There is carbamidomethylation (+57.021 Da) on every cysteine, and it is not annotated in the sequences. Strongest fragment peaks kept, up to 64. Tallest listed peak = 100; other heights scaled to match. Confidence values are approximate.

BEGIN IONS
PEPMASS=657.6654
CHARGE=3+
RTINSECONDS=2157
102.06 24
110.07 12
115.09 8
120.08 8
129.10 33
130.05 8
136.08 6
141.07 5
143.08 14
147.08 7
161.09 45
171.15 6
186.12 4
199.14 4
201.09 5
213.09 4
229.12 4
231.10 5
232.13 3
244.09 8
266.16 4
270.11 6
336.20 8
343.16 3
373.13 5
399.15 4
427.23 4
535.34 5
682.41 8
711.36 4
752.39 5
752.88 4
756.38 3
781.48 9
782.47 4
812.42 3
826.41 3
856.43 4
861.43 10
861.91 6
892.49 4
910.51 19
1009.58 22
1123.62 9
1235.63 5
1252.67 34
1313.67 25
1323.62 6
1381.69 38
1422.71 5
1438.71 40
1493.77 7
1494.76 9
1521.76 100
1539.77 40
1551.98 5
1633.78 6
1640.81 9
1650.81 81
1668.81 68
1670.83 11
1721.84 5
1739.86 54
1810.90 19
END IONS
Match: VVHKAFVEVNEEGTEAAAA
Probability: 0.99
Error: -0.1 ppm
Explained intensity: 80%
Backbone bonds with an ion: 15 of 18
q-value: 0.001
Precursor neutral mass: 1969.974 Da
Order not fixed by the main ion series: K4-A5
Assignments: b14-H2O (1521.76) | b15-H2O (1650.81) | b15 (1668.81) | b16 (1739.86) | y2 (161.09) | b13 (1438.71) | b14 (1539.77) | b12 (1381.69) | b11 (1252.67) | immonium E (102.06) | b9 (1009.58) | b17 (1810.90) | b8 (910.51) | y2-H2O (143.08) | immonium H (110.07) | b16-H2O++ (861.43) | b10 (1123.62) | b7 (781.48) | immonium F (120.08) | int NE (244.09) | b3 (336.20) | b6 (682.41) | a2 (171.15) | b16-NH3++ (861.91) | int NEE (373.13) | int EA (201.09) | int TE (231.10) | b5 (535.34) | b16-H2O (1721.84) | b11-NH3 (1235.63) | int TE-H2O (213.09) | b2 (199.14) | b13-NH3++ (711.36) | int VE (229.12) | int HK (266.16) | b8-H2O (892.49) | b15-NH3++ (826.41) | int EVN (343.16) | y3 (232.13)

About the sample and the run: The sample was obtained from Mus musculus. Conditions of this sample: material: pancreas; extract: peptides, guanidine HCl extraction and solid phase extraction, reduced and alkylated. Keep in mind that nobody digested this sample with a protease before measuring it. The instrument used was Q Exactive.